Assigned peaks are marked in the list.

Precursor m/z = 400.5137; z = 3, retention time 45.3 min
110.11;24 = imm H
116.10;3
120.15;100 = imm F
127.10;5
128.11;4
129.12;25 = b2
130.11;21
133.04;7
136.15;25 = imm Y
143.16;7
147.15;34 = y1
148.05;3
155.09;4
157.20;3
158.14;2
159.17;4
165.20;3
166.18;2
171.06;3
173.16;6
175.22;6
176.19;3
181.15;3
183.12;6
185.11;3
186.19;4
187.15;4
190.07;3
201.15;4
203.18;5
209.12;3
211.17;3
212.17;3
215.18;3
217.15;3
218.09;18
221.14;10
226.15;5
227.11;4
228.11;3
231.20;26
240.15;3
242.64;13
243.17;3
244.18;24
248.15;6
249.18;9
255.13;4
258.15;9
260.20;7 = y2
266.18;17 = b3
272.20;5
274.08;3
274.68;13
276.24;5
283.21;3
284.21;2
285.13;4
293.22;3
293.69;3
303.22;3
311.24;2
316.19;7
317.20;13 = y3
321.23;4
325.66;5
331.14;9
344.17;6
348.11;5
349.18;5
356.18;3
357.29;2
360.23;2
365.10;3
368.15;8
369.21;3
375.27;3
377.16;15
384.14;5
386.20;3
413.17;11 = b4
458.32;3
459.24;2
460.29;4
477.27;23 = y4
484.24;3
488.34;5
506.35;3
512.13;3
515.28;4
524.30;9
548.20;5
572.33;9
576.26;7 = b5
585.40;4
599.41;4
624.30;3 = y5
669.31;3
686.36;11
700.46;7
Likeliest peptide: GAHM[Oxidation]YFC[Carbamidomethyl]GLK - 99%
Modified residues: oxidation on M4 and carbamidomethylation on C7
Calculated mass: 1198.5263 Da
Mass error: -5.9 ppm
Residues whose order the peaks leave open: G1-A2

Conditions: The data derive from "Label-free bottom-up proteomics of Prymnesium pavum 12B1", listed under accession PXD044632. Biological source: Prymnesium parvum. The protease used was trypsin. Mass spectrometer: Orbitrap Fusion. Fragmentation method: HCD. Fragment masses are of low resolution, good to about 0.5 m/z.